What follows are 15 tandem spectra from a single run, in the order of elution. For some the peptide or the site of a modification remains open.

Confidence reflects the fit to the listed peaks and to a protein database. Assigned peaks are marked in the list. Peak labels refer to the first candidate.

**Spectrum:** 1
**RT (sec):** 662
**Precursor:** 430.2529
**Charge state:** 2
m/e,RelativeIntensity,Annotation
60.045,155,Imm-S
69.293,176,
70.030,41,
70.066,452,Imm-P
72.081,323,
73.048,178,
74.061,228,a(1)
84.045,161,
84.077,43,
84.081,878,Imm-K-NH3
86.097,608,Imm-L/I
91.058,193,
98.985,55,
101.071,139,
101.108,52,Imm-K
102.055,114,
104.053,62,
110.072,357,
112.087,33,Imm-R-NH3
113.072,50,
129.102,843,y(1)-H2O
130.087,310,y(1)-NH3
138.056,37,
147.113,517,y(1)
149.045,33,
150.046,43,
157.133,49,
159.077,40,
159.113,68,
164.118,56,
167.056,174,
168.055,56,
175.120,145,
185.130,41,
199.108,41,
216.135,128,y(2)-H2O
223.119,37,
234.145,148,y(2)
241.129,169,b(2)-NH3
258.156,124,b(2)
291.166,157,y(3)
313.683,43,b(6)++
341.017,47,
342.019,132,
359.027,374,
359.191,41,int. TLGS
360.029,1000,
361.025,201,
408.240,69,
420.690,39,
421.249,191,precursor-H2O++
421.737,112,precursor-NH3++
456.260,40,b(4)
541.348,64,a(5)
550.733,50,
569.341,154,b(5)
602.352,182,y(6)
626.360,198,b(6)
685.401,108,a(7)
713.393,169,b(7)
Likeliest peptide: TRPTLGSK
Confidence: 0.99
Modifications: none | Precursor error: -1.2 ppm | Backbone bonds with an ion: 5 of 7 | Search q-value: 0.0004 | From protein: Aminoacyl-tRNA hydrolase (EHO51_06930, A0A3G8M443) | Order not fixed by the main ion series: T1-R2, P3-T4

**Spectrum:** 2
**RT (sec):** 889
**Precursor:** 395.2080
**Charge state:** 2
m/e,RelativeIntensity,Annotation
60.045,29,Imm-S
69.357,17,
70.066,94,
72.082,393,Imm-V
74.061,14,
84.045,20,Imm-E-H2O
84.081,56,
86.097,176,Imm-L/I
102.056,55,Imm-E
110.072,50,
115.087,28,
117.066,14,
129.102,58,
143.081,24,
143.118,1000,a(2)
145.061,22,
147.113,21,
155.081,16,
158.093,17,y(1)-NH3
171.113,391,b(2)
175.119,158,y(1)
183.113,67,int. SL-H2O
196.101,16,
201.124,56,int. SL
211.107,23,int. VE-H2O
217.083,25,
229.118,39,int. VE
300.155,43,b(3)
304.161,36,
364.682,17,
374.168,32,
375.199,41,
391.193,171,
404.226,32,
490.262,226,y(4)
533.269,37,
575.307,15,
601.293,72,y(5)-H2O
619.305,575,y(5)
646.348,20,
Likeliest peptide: AVEDSLR
Confidence: 0.65

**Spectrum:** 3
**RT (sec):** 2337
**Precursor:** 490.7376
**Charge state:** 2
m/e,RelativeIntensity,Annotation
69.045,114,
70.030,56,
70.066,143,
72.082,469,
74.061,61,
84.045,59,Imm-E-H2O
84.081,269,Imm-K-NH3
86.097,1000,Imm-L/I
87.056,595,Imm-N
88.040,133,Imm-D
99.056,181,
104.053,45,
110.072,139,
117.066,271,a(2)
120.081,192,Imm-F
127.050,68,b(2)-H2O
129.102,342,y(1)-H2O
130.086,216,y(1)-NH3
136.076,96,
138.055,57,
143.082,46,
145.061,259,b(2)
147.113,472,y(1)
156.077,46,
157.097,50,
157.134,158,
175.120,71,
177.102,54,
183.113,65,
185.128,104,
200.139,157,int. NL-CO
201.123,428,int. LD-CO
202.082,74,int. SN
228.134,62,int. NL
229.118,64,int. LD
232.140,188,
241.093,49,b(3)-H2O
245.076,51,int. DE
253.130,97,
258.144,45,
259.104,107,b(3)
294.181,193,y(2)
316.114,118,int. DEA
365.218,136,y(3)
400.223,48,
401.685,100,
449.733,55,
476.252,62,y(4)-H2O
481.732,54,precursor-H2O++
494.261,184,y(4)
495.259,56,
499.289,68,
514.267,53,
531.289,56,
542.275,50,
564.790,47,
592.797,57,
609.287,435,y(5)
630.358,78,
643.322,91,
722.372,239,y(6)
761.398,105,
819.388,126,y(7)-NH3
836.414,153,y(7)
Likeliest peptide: GSNLDEAFK
Confidence: 0.99
Modifications: none | Precursor error: -0.4 ppm | Backbone bonds with an ion: 7 of 8 | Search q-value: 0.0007 | Order not fixed by the main ion series: G1-S2

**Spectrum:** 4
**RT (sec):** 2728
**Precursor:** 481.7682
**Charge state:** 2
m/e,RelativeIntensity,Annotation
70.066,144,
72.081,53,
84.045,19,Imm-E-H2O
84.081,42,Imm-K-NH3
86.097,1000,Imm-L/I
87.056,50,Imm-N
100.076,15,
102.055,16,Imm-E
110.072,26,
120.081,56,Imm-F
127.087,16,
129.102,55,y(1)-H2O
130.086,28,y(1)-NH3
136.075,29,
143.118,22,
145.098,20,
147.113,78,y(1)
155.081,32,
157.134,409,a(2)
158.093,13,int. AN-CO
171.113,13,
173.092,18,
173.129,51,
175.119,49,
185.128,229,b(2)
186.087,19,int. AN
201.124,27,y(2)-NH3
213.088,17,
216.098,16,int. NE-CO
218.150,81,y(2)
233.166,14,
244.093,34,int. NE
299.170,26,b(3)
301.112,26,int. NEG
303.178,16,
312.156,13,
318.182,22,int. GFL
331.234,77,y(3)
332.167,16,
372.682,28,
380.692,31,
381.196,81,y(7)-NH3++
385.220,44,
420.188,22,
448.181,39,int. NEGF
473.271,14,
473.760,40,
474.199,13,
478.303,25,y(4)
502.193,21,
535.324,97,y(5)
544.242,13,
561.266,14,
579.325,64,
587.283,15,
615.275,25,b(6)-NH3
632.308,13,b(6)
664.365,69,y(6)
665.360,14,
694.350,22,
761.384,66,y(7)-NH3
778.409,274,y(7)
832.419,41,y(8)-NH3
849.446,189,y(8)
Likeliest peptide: LANEGFLAK
Confidence: 0.99
Modifications: none | Precursor error: -1.5 ppm | Backbone bonds with an ion: 8 of 8 | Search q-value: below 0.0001 | From protein: Valine--tRNA ligase (valS, A0ABX6EME2) | Order not fixed by the main ion series: none

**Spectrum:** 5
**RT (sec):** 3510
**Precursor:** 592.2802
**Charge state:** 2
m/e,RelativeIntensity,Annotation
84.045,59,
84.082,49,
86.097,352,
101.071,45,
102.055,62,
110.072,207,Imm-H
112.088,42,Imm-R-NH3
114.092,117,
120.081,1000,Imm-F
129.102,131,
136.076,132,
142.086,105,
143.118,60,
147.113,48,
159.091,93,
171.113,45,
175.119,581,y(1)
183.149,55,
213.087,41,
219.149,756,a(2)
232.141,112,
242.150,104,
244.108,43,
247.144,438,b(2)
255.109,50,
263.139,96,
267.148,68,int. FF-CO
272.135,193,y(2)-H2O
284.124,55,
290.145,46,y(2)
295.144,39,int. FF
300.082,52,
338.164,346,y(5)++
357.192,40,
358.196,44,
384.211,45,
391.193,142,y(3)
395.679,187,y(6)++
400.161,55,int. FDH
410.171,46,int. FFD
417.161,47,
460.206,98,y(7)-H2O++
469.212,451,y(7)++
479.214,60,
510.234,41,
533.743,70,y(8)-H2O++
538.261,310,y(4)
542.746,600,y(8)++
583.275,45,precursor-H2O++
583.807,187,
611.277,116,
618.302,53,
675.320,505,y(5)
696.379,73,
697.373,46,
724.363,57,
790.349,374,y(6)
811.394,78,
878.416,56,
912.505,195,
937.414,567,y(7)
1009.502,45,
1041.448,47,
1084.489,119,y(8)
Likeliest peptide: VFFDHFTDR
Confidence: 0.99
Modifications: none | Precursor error: +0.0 ppm | Backbone bonds with an ion: 8 of 8 | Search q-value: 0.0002 | Order not fixed by the main ion series: none

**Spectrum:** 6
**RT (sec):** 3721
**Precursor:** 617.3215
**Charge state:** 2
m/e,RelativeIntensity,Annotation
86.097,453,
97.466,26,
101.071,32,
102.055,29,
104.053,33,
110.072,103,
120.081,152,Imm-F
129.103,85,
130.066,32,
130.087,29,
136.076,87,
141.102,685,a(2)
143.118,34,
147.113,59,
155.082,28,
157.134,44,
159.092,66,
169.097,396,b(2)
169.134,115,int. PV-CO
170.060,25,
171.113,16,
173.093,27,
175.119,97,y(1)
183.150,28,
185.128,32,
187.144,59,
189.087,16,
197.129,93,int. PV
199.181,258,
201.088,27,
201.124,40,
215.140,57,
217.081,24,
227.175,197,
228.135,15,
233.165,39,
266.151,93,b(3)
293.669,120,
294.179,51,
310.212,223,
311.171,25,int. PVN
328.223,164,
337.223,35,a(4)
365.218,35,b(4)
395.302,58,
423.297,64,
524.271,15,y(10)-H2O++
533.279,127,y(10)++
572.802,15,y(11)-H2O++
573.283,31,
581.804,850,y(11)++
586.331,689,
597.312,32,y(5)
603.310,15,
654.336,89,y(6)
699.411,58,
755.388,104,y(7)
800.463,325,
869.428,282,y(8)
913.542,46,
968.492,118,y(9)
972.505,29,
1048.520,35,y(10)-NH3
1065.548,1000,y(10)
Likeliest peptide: APPVNTGFAGFR
Confidence: 0.99
Modifications: none | Precursor error: -1.4 ppm | Backbone bonds with an ion: 8 of 11 | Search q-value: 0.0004 | Order not fixed by the main ion series: F8-F11

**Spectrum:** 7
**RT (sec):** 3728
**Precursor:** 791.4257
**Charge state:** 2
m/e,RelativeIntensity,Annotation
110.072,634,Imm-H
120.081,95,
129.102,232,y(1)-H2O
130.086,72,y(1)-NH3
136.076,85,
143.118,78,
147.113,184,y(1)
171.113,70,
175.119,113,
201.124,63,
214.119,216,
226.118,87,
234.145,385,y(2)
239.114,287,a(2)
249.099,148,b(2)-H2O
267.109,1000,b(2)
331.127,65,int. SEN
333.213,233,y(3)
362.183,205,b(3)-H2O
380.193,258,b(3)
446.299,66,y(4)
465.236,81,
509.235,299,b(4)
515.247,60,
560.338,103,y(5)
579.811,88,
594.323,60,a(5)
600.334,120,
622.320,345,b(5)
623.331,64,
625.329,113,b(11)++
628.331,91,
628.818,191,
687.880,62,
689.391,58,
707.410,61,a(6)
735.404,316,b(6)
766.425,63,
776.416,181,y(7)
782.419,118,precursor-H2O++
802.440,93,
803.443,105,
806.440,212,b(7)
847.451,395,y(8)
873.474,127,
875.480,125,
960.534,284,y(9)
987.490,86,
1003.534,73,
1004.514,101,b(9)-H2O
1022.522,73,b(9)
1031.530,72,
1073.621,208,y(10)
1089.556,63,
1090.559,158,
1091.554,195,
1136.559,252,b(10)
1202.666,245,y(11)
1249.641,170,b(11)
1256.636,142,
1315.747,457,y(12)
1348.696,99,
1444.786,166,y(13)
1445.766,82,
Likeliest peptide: HEIELIASENIVSK
Confidence: 0.99
Modifications: none | Precursor error: -2.6 ppm | Backbone bonds with an ion: 12 of 13 | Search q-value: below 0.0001 | Order not fixed by the main ion series: S8-E9

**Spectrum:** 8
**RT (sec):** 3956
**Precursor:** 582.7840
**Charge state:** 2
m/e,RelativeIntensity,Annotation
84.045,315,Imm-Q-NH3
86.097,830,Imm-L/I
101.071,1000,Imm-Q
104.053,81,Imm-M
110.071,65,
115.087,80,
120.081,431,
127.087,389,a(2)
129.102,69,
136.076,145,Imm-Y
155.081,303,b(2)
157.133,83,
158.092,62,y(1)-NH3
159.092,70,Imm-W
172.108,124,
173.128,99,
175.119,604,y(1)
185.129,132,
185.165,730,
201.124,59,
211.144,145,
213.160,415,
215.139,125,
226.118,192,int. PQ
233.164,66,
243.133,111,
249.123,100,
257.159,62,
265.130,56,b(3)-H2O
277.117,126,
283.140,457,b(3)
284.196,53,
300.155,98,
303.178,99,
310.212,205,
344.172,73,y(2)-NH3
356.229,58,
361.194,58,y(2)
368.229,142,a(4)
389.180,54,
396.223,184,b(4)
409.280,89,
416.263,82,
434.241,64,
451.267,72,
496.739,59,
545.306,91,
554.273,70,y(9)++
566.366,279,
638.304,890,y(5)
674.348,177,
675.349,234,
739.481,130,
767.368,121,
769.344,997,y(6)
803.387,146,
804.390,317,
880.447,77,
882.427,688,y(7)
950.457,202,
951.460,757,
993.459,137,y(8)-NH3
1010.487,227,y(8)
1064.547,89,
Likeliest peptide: GPQLMGGYWR
Confidence: 0.99
Modifications: none | Precursor error: -1.0 ppm | Backbone bonds with an ion: 7 of 9 | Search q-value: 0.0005 | Order not fixed by the main ion series: G6-Y8

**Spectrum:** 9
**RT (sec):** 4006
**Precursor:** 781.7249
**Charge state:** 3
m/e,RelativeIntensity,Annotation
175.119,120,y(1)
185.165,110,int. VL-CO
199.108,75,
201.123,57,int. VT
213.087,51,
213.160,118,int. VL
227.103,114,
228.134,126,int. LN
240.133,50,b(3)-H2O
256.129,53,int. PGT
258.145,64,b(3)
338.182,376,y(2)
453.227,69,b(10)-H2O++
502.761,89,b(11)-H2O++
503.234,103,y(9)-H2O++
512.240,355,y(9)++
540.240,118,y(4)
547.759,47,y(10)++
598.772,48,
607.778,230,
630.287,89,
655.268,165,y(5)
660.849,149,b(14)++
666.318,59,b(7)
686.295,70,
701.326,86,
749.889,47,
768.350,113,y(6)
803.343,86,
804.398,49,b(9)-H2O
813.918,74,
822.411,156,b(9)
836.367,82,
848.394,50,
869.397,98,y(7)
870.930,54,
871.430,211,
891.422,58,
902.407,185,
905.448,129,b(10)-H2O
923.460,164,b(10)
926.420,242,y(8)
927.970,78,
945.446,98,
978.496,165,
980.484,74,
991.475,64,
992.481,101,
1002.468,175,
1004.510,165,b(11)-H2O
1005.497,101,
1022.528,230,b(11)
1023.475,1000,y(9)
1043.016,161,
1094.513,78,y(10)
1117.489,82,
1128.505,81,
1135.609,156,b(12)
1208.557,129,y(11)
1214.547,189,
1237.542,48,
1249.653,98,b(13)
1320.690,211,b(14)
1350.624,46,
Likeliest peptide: SGLAAEHGVTVLNAPGTIDSDYR
Confidence: 0.99
Modifications: none | Precursor error: +1.1 ppm | Backbone bonds with an ion: 15 of 22 | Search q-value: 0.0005 | From protein: Deoxyuridine 5'-triphosphate nucleotidohydrolase (dut, A0ABX6ED53) | Order not fixed by the main ion series: S1-L3, A4-H7, G8-V9, S20-D21

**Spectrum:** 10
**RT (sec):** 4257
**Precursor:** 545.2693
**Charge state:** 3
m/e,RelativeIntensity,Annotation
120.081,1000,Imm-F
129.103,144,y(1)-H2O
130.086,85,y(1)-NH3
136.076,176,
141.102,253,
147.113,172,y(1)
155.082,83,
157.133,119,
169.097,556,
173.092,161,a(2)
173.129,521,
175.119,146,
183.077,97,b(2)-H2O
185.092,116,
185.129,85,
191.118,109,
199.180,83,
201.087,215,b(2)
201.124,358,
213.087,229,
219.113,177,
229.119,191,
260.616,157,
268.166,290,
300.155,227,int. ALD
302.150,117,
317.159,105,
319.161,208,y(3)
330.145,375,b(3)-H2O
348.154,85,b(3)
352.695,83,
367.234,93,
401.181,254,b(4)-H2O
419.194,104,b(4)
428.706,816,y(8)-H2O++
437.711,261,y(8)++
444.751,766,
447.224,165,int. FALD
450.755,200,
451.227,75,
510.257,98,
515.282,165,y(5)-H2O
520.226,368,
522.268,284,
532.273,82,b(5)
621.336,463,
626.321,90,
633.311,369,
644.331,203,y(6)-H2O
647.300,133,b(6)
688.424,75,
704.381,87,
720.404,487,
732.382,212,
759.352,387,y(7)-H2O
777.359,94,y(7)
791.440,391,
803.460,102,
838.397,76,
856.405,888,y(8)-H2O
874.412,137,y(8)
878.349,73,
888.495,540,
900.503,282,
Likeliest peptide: EAFALDLPDETIGDK
Confidence: 0.99
Modifications: none | Precursor error: -1.4 ppm | Backbone bonds with an ion: 9 of 14 | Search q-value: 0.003 | From protein: Flagellar motor protein MotA (F7D13_11025, A0ABX6EIL8) | Order not fixed by the main ion series: E1-A2, D9-I12, G13-D14

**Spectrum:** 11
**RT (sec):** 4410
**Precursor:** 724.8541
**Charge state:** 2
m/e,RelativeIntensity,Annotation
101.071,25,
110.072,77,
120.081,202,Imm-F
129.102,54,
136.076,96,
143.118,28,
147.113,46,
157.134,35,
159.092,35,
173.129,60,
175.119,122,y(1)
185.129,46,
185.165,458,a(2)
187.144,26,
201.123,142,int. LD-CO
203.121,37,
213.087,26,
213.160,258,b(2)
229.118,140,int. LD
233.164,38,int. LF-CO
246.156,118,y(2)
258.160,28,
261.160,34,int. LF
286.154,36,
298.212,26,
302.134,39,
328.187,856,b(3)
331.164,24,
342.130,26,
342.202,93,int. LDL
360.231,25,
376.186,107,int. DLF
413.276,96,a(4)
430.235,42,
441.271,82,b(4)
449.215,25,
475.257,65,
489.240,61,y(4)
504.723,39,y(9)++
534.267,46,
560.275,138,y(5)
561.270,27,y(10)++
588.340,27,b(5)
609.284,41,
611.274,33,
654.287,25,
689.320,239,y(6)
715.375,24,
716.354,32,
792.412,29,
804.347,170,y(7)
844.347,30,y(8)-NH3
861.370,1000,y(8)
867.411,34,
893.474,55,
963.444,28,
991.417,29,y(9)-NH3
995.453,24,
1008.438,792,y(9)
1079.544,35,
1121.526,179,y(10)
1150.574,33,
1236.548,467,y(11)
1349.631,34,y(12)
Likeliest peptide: VLDLFGDEANEAR
Confidence: 0.99
Modifications: none | Precursor error: -0.5 ppm | Backbone bonds with an ion: 11 of 12 | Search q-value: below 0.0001 | Order not fixed by the main ion series: N10-E11

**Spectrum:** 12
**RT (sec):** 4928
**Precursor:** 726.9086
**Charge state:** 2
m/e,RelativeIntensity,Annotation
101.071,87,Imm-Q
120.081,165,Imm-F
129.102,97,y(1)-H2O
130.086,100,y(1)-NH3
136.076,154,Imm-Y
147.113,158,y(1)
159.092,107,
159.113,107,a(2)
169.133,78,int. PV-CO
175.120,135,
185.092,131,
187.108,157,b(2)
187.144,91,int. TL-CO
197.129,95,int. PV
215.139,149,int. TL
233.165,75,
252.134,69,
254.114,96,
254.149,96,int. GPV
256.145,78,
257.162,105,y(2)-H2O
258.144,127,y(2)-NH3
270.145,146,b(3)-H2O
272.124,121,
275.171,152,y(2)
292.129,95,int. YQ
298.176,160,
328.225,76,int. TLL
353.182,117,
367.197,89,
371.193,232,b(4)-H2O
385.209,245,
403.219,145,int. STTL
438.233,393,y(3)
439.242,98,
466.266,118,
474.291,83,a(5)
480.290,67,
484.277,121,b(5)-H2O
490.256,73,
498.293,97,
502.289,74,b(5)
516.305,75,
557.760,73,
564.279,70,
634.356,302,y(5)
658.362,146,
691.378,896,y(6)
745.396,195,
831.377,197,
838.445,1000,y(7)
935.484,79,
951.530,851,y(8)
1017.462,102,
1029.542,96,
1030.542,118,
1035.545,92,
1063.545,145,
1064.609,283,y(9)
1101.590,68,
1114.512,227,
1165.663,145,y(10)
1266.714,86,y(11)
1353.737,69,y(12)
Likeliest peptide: VSTTLLFGPVYQK
Confidence: 0.99
Modifications: none | Precursor error: +0.2 ppm | Backbone bonds with an ion: 11 of 12 | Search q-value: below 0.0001 | Order not fixed by the main ion series: P9-V10

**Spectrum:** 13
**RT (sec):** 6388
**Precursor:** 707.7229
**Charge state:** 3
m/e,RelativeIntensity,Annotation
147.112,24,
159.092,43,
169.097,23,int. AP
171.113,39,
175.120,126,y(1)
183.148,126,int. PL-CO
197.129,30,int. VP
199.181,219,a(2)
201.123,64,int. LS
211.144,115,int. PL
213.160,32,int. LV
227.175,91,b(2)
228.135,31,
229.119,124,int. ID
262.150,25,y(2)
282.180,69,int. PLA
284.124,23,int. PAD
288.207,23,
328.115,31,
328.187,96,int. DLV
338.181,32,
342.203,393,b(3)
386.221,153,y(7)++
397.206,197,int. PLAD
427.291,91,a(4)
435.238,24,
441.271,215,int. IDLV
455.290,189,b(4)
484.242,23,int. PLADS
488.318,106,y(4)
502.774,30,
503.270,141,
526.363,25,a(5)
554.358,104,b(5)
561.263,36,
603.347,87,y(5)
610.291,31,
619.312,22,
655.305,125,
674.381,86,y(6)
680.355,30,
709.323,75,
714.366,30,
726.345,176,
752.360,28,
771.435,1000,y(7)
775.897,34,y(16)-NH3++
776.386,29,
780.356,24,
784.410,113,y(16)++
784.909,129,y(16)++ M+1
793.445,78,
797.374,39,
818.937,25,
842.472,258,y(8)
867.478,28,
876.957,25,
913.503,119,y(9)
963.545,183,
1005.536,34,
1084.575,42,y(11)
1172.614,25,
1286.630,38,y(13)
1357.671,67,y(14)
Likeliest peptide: IIDLVPLADSGNAAPADLLSR
Confidence: 0.99
Modifications: none | Precursor error: -0.4 ppm | Backbone bonds with an ion: 15 of 20 | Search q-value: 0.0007 | From protein: Uncharacterized protein (F7D13_18175, A0ABX6ESN3) | Order not fixed by the main ion series: P6-L7, D9-S10, G11-N12

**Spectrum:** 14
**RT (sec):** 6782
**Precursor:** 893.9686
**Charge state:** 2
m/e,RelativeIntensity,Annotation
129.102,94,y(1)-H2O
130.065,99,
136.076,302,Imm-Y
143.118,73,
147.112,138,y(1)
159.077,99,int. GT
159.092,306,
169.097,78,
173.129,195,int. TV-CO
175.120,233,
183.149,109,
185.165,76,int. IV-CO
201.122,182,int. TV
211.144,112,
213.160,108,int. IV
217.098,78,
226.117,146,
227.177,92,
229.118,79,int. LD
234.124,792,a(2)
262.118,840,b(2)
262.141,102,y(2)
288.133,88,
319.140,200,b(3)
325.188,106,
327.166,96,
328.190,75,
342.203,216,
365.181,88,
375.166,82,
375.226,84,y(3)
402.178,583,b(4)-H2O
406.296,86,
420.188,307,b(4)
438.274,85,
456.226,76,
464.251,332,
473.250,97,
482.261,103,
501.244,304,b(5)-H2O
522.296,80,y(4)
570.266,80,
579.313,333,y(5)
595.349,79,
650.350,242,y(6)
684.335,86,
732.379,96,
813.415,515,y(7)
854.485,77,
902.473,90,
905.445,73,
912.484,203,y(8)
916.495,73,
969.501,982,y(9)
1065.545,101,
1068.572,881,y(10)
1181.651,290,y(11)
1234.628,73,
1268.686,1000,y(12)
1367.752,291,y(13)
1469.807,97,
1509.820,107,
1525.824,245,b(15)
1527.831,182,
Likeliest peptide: NFGTVSIVGVYAGFLDK
Confidence: 0.99
Modifications: none | Precursor error: -4.2 ppm | Backbone bonds with an ion: 15 of 16 | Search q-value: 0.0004 | Order not fixed by the main ion series: N1-F2

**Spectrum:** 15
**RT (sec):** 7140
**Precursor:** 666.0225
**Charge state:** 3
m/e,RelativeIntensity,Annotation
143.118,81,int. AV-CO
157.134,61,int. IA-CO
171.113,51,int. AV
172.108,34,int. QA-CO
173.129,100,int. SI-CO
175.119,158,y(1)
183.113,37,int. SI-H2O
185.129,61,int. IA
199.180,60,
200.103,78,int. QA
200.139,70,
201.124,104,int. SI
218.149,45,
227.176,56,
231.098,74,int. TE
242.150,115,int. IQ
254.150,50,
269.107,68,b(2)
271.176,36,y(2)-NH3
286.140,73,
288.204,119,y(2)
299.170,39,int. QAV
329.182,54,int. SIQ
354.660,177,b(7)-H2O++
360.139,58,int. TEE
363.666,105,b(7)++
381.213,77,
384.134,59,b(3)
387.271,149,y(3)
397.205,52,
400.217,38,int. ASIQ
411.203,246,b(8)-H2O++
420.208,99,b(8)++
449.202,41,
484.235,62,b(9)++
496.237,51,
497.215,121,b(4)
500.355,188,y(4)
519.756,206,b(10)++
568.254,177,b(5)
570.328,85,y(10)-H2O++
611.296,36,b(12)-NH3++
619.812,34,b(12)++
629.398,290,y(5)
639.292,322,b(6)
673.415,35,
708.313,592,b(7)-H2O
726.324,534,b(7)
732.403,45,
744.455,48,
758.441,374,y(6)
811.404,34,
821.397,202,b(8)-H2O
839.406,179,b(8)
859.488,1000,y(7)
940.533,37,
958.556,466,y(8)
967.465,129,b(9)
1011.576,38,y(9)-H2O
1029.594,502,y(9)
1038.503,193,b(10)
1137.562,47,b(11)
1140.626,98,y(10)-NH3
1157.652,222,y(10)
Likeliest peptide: HMDIAASIQAVTEEIVLR
Confidence: 0.50
Could also be: HMDLAASIQAVTEEIVLR, 0.50
Mass alone cannot separate the I and L versions.

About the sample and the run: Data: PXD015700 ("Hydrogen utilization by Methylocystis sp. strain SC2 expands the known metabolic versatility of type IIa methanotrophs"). Organism(s): Methylocystis hydrogenophila. Recorded for this sample: strain: SC2; material: cells. Enzymatic digestion was performed using trypsin. The measurements were made on Q Exactive.